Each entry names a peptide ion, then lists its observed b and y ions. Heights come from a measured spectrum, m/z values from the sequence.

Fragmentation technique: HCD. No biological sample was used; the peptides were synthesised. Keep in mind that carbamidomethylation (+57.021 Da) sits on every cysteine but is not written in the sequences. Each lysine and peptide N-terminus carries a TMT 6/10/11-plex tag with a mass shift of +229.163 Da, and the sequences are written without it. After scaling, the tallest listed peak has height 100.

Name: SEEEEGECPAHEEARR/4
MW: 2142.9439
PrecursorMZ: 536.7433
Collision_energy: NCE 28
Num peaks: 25
175.119 2 y1
201.632 4 y3++
317.202 3 b1
322.502 7 y8+++
375.845 12 y9+++
399.204 2 y6++
402.257 1 y3
418.860 2 y10+++
434.723 3 y7++
437.867 18 y11+++
446.245 22 b2
480.881 4 y12+++
483.249 76 y8++
523.895 1 y13+++
563.265 61 y9++
575.287 46 b3
627.786 21 y10++
656.297 100 y11++
704.330 42 b4
720.818 39 y12++
785.339 6 y13++
833.373 13 b5
871.854 2 b13++
890.394 7 b6
1019.437 7 b7

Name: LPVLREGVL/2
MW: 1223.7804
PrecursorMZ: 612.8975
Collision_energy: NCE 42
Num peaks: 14
132.102 6 y1
231.170 13 y2
343.254 79 b1
404.784 9 b5++
440.307 5 b2
469.305 3 b6++
497.816 6 b7++
539.375 40 b3
547.350 3 b8++
573.336 8 y5
652.460 15 b4
686.420 8 y6
785.488 5 y7
882.541 100 y8

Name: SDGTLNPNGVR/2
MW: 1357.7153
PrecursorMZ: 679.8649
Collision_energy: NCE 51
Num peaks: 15
175.119 100 y1
274.187 5 y2
317.202 15 b1
331.209 78 y3
385.219 3 y7++
432.229 45 b2
445.252 2 y4
489.251 29 b3
542.305 7 y5
590.298 53 b4
656.347 2 y6
703.382 13 b5
769.432 1 y7
817.425 11 b6
927.501 3 y9